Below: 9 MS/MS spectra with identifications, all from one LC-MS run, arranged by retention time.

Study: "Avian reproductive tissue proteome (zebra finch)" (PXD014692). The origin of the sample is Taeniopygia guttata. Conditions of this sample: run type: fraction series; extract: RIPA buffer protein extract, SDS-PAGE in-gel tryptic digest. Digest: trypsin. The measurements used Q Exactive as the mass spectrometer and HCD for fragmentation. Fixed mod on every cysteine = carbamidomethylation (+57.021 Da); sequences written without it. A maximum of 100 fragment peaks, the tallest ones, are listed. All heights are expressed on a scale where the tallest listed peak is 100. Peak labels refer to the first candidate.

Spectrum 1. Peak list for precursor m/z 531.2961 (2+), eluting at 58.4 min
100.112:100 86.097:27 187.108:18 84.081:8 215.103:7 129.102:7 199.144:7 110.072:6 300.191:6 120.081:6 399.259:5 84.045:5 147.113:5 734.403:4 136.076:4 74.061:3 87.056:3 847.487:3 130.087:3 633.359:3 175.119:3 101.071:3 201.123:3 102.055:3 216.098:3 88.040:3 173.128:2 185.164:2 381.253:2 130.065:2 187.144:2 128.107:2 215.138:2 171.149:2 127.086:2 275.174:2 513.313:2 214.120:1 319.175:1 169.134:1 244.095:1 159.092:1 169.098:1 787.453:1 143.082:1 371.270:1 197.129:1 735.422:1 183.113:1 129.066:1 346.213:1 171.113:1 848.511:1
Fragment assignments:
m/z 74.061: imm T
m/z 84.081: imm K-NH3
m/z 86.097: imm L/I
m/z 88.040: a(1)
m/z 129.102: y(1)-H2O
m/z 130.087: y(1)-NH3
m/z 147.113: y(1)
m/z 187.108: a(2)
m/z 201.123: y(2)-NH3
m/z 215.103: b(2)
m/z 275.174: y(3)
m/z 300.191: a(3)
m/z 346.213: y(4)
m/z 633.359: y(7)
m/z 734.403: y(8)
m/z 847.487: y(9)
Peptide call: DVLTSTVAGAK
Certainty: 99%

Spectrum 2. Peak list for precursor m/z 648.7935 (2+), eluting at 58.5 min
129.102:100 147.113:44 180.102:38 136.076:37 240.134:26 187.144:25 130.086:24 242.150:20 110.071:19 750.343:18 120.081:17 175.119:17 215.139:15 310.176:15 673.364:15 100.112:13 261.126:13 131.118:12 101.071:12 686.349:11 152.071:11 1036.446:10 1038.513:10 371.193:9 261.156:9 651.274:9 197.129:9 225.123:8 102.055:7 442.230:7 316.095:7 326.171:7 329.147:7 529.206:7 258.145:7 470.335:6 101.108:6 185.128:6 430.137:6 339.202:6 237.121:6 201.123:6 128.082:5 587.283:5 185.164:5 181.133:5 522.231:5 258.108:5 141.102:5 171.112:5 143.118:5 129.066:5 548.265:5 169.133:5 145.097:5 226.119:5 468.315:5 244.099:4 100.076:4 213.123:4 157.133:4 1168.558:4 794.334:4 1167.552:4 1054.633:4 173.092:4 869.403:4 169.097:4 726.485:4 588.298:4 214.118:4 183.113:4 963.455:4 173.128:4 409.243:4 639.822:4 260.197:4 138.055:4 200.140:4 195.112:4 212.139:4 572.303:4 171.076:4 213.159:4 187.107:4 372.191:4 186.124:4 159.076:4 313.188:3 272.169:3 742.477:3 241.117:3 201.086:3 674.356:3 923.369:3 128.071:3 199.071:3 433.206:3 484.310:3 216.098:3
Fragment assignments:
m/z 101.108: imm K
m/z 102.055: imm E
m/z 129.102: y(1)-H2O
m/z 130.086: y(1)-NH3
m/z 147.113: y(1)
m/z 197.129: b(2)-CH4SO
m/z 261.126: b(2)
m/z 261.156: y(2)
m/z 372.191: y(3)-H2O
m/z 548.265: y(5)
m/z 794.334: y(7)
m/z 923.369: y(8)
Peptide call: LM(ox)LEMDGTENK
Certainty: 90%

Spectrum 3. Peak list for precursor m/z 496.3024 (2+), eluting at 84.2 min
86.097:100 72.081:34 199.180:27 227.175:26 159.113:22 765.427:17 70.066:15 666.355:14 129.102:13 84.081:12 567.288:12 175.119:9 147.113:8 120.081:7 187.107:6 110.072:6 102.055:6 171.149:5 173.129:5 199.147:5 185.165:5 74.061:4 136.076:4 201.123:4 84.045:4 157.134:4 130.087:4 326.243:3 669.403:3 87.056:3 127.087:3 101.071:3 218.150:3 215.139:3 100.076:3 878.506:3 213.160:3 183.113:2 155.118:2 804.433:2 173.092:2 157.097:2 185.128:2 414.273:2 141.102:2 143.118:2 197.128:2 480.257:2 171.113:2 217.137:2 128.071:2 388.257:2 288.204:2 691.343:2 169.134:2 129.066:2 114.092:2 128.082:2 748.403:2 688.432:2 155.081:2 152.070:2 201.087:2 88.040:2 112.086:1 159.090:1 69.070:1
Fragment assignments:
m/z 72.081: imm V
m/z 74.061: imm T
m/z 86.097: imm L/I
m/z 112.086: imm R-NH3
m/z 120.081: imm F
m/z 159.113: int VS-CO
m/z 175.119: y(1)
m/z 185.165: int LV-CO
m/z 187.107: int VS
m/z 199.180: a(2)
m/z 213.160: int LV
m/z 227.175: b(2)
m/z 326.243: b(3)
m/z 480.257: y(4)
m/z 567.288: y(5)
m/z 666.355: y(6)
m/z 748.403: y(7)-NH3
m/z 765.427: y(7)
m/z 878.506: y(8)
Peptide call: LLVVSGTFR
Certainty: 99%

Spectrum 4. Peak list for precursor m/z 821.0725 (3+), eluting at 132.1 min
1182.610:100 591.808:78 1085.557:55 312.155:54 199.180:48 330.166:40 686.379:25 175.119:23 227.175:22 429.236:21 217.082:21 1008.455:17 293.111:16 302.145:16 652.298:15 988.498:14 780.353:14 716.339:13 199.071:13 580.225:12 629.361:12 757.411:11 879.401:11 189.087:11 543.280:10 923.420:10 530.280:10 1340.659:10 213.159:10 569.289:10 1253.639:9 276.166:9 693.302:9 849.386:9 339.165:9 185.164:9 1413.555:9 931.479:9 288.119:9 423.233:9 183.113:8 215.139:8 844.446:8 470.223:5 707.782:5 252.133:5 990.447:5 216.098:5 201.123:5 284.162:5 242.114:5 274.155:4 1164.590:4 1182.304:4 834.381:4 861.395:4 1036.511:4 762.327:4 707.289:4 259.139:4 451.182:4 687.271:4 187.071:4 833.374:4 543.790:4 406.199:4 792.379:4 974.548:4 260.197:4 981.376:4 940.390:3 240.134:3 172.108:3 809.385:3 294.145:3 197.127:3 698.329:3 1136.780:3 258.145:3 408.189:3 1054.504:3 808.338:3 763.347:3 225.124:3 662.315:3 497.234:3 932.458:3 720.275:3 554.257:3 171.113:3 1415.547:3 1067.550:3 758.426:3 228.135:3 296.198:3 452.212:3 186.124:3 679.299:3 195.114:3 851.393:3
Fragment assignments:
m/z 183.113: int VT-H2O
m/z 185.164: int LV-CO
m/z 187.071: int GE
m/z 189.087: a(2)
m/z 195.114: int PP
m/z 197.127: int TL-H2O
m/z 199.071: b(2)-H2O
m/z 201.123: int VT
m/z 213.159: int LV
m/z 215.139: int TL
m/z 216.098: int SAG
m/z 217.082: b(2)
m/z 228.135: int NL
m/z 242.114: int PGS
m/z 252.133: int PPG
m/z 258.145: y(5)-NH3^2
m/z 260.197: y(2)
m/z 288.119: int TGE
m/z 293.111: int EY
m/z 312.155: b(3)-H2O
m/z 330.166: b(3)
m/z 339.165: int PPGS
m/z 406.199: int YEI
m/z 429.236: b(4)
m/z 451.182: int TGEY
m/z 497.234: int PPGSSA
m/z 530.280: b(5)
m/z 543.280: y(12)^2
m/z 569.289: b(6)-H2O
m/z 591.808: y(13)^2
m/z 629.361: y(6)
m/z 686.379: y(7)
m/z 698.329: b(7)-H2O
m/z 716.339: b(7)
m/z 757.411: y(8)
m/z 844.446: y(9)
m/z 861.395: b(8)-H2O
m/z 879.401: b(8)
m/z 931.479: y(10)
m/z 988.498: y(11)
m/z 990.447: b(9)-H2O
m/z 1008.455: b(9)
m/z 1067.550: y(12)-H2O
m/z 1085.557: y(12)
m/z 1164.590: y(13)-H2O
m/z 1182.610: y(13)
m/z 1253.639: y(14)
m/z 1340.659: y(15)
Peptide call: DTLVTGEYEISAPPGSSAGPSANLK
Certainty: 99%

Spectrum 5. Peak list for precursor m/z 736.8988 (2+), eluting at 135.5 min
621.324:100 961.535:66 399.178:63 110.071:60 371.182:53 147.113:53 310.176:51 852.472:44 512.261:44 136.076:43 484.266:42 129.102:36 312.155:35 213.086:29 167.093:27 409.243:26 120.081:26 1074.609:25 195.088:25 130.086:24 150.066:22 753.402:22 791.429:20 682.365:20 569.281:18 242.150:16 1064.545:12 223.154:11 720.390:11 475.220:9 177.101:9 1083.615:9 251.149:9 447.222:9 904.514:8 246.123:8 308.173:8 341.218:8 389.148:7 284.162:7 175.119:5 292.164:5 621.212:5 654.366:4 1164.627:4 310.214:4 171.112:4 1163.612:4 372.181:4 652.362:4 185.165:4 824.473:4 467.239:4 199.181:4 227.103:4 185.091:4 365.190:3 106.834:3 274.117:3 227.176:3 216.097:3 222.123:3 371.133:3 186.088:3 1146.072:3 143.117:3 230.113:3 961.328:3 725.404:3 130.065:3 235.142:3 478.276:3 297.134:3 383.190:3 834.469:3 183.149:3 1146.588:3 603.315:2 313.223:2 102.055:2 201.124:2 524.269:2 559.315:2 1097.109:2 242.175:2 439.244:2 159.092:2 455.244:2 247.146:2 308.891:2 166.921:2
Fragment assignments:
m/z 110.071: imm H
m/z 120.081: imm F
m/z 129.102: y(1)-H2O
m/z 130.086: y(1)-NH3
m/z 136.076: imm Y
m/z 143.117: int IG-CO
m/z 147.113: y(1)
m/z 167.093: int GH-CO
m/z 171.112: int IG
m/z 177.101: a(2)
m/z 185.091: int PD-CO
m/z 195.088: int GH
m/z 213.086: int PD
m/z 223.154: int HI-CO
m/z 242.150: int GIA
m/z 251.149: int HI
m/z 292.164: y(2)-H2O
m/z 308.173: int GHI
m/z 310.176: y(2)
m/z 312.155: int VPD
m/z 341.218: int GIAV
m/z 365.190: int GHIG
m/z 371.182: a(4)
m/z 383.190: int AVPD
m/z 399.178: b(4)
m/z 409.243: y(3)
m/z 475.220: int PDVY
m/z 484.266: a(5)
m/z 512.261: b(5)
m/z 524.269: y(4)
m/z 569.281: b(6)
m/z 603.315: y(5)-H2O
m/z 621.324: y(5)
m/z 654.366: a(7)
m/z 682.365: b(7)
m/z 720.390: y(6)
m/z 725.404: a(8)
m/z 753.402: b(8)
m/z 791.429: y(7)
m/z 824.473: a(9)
m/z 834.469: b(9)-H2O
m/z 852.472: b(9)
m/z 904.514: y(8)
m/z 961.535: y(9)
m/z 1064.545: b(11)
m/z 1074.609: y(10)
m/z 1163.612: b(12)
Peptide call: GFGHIGIAVPDVYK
Certainty: 99%

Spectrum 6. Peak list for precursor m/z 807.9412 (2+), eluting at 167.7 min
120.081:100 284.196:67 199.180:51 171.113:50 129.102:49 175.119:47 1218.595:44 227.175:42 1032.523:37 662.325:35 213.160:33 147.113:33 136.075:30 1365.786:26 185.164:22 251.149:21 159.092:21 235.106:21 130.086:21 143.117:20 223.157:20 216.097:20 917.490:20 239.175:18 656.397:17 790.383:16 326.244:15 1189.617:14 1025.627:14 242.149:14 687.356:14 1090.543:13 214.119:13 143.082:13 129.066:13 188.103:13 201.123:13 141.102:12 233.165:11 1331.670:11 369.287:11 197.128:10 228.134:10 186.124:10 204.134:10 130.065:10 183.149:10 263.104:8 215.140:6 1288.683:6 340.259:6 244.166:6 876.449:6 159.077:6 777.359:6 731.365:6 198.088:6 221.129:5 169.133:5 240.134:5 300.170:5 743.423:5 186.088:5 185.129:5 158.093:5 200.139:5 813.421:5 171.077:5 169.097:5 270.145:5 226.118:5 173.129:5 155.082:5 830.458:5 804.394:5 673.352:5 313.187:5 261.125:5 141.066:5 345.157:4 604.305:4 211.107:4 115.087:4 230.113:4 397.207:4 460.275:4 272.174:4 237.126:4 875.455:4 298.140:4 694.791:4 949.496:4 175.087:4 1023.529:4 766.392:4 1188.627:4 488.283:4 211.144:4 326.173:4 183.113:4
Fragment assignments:
m/z 129.102: y(1)-H2O
m/z 130.086: y(1)-NH3
m/z 143.117: a(2)
m/z 147.113: y(1)
m/z 159.092: imm W
m/z 171.113: b(2)
m/z 284.196: b(3)
m/z 326.173: int PVE
m/z 397.207: int PVEA
m/z 460.275: y(4)
m/z 656.397: y(6)
m/z 743.423: y(7)
m/z 813.421: y(8)-NH3
m/z 830.458: y(8)
m/z 917.490: y(9)
m/z 1032.523: y(10)
m/z 1218.595: y(11)
m/z 1331.670: y(12)
Peptide call: VAIIWDSSSPVEALK
Certainty: 99%

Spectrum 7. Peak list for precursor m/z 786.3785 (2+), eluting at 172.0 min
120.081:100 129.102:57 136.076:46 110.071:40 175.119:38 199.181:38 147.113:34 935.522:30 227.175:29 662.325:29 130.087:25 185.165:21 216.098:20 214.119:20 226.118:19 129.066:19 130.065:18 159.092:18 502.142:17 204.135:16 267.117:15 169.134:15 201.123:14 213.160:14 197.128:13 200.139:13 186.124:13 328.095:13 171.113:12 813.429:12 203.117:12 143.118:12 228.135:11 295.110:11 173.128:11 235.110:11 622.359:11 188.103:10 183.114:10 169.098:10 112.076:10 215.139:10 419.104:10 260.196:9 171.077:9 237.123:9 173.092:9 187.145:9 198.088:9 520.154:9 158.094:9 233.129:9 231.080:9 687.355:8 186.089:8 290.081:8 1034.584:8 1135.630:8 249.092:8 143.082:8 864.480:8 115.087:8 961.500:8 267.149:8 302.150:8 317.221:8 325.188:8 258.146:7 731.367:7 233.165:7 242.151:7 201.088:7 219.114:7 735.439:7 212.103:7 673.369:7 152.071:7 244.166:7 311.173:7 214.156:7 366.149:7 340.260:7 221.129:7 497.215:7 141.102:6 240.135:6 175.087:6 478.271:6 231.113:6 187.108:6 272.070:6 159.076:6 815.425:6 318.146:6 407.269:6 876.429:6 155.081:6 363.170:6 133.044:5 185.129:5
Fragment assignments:
m/z 120.081: imm F
m/z 129.102: y(1)-H2O
m/z 130.087: y(1)-NH3
m/z 133.044: imm C(cam)
m/z 147.113: y(1)
m/z 260.196: y(2)
m/z 272.070: b(2)-H2O
m/z 290.081: b(2)
m/z 407.269: y(3)
m/z 419.104: b(3)-H2O
m/z 520.154: b(4)-H2O
m/z 622.359: y(5)
m/z 735.439: y(6)
m/z 864.480: y(7)
m/z 935.522: y(8)
m/z 1034.584: y(9)
m/z 1135.630: y(10)
Peptide call: ECM(ox)TVAEISQFLK
Certainty: 99%

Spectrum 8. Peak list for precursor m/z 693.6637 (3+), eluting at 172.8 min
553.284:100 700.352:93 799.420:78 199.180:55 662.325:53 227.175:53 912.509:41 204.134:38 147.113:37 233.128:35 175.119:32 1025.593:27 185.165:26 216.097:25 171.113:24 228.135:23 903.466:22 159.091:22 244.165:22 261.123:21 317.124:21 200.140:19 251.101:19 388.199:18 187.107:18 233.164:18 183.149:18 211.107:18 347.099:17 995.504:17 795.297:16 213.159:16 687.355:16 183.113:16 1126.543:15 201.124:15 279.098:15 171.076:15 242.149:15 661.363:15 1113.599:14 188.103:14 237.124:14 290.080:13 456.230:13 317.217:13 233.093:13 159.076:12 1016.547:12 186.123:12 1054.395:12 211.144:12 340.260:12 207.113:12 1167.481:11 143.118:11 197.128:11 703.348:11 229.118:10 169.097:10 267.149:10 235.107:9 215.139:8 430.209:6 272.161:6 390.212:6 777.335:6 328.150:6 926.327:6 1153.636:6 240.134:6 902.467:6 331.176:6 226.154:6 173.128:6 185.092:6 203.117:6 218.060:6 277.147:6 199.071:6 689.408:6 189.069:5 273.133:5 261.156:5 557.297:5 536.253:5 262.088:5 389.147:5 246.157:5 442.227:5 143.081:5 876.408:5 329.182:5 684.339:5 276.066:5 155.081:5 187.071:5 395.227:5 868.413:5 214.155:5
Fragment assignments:
m/z 175.119: y(1)
m/z 251.101: a(2)
m/z 277.147: y(5)^2
m/z 279.098: b(2)
m/z 347.099: int CGE
m/z 430.209: int LGMQ
m/z 456.230: y(4)
m/z 536.253: y(5)-NH3
m/z 553.284: y(5)
m/z 700.352: y(6)
m/z 795.297: b(7)
m/z 799.420: y(7)
m/z 912.509: y(8)
m/z 1025.593: y(9)
m/z 1054.395: b(9)
m/z 1153.636: y(10)
m/z 1167.481: b(10)
Peptide call: YDCGELGMQLLVFPSHGR
Certainty: 99%

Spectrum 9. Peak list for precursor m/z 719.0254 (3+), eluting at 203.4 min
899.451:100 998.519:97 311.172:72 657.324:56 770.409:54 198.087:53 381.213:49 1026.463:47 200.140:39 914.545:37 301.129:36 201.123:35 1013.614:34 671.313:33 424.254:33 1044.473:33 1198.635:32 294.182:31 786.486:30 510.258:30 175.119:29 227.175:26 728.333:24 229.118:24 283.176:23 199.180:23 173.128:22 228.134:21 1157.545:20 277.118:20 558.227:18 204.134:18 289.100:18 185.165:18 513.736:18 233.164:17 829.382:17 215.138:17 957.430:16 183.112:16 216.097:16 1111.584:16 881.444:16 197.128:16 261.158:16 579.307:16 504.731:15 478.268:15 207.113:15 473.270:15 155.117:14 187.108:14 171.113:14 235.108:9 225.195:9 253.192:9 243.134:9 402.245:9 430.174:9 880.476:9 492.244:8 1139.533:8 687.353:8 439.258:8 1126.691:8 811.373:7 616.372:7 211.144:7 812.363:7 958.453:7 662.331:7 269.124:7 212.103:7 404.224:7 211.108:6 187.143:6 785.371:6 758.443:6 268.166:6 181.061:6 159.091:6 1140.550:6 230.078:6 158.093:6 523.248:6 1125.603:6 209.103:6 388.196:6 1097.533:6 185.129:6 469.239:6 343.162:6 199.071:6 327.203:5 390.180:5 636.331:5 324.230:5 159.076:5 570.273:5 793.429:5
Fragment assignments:
m/z 159.076: int GT
m/z 171.113: int LG
m/z 173.128: int SL-CO
m/z 183.112: int SL-H2O
m/z 198.087: int QS-H2O
m/z 201.123: int SL
m/z 207.113: int SF-CO
m/z 211.108: int VE-H2O
m/z 215.138: int EL-CO
m/z 216.097: int QS
m/z 229.118: int VE
m/z 233.164: int LF-CO
m/z 235.108: int SF
m/z 243.134: int EL
m/z 261.158: int LF
m/z 277.118: int FE
m/z 294.182: y(2)
m/z 301.129: b(2)
m/z 381.213: y(3)
m/z 430.174: b(3)
m/z 492.244: y(4)-H2O
m/z 510.258: y(4)
m/z 513.736: b(9)-H2O^2
m/z 558.227: b(4)
m/z 570.273: b(10)-H2O^2
m/z 657.324: y(5)
m/z 671.313: b(5)
m/z 728.333: b(6)
m/z 770.409: y(6)
m/z 811.373: b(7)-H2O
m/z 812.363: b(7)-NH3
m/z 829.382: b(7)
m/z 881.444: y(7)-H2O
m/z 899.451: y(7)
m/z 957.430: b(8)
m/z 998.519: y(8)
m/z 1026.463: b(9)-H2O
m/z 1044.473: b(9)
m/z 1139.533: b(10)-H2O
m/z 1157.545: b(10)
m/z 1198.635: y(10)
Peptide call: YHEQLGTQSLVELFESFK
Certainty: 99%